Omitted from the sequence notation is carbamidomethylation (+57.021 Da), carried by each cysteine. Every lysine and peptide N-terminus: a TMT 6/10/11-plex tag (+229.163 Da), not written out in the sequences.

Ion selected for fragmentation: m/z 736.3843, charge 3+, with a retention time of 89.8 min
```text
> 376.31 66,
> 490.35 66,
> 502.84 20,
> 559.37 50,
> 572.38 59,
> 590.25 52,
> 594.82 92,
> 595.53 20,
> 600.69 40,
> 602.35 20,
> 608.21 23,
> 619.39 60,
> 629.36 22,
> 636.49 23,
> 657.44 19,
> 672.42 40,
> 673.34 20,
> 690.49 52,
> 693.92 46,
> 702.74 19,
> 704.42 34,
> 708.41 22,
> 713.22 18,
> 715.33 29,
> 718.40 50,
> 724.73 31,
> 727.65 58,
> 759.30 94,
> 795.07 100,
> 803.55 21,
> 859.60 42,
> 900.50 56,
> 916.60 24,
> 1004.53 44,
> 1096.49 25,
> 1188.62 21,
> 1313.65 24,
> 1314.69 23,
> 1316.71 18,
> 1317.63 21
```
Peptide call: CSQDQGVLASELAQ[+0.9840]NK - 90%
Modifications: deamidation on Q14; Error: +0.2 ppm; Explained intensity: 59%; Bond coverage: 8 of 15; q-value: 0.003; Protein's organism: Homo sapiens; Measured neutral mass: 2206.131 Da; Order not shown by the fragments: C1-V7, S10-E11
Interpreted peaks: 376.31: y1 | 490.35: y2 | 619.39: y3 | 690.49: y4 | 803.55: y5 | 1004.53: b7 | 502.84: b7(2+) | 559.37: b8(2+) | 1188.62: b9 | 594.82: b9(2+) | 702.74: b11(2+) | 759.30: b12(2+) | 795.07: b13(2+) | 859.60: b14(2+) | 916.60: b15(2+) | 672.42: y4-18 | 629.36: b10-18(2+) | 693.92: b11-18(2+) | 602.35: y9(2+) or y3-17 | 673.34: y4-18+i

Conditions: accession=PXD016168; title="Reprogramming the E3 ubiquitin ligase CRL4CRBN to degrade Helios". Taxonomy: Homo sapiens. The sample: run type: fraction series; strain: Jurkat; material: cells; health: T-cell acute lymphoblastic leukemia cell line; time: 4 hours; tmt channels: vehicle (DMSO) x3, ALV1 1 µM, ALV2 1 µM; fraction: 9. The peptides come from proteins digested with trypsin. Instrument = Orbitrap Fusion Lumos; fragmentation = CID. Fragment m/z values are accurate only to about 0.5.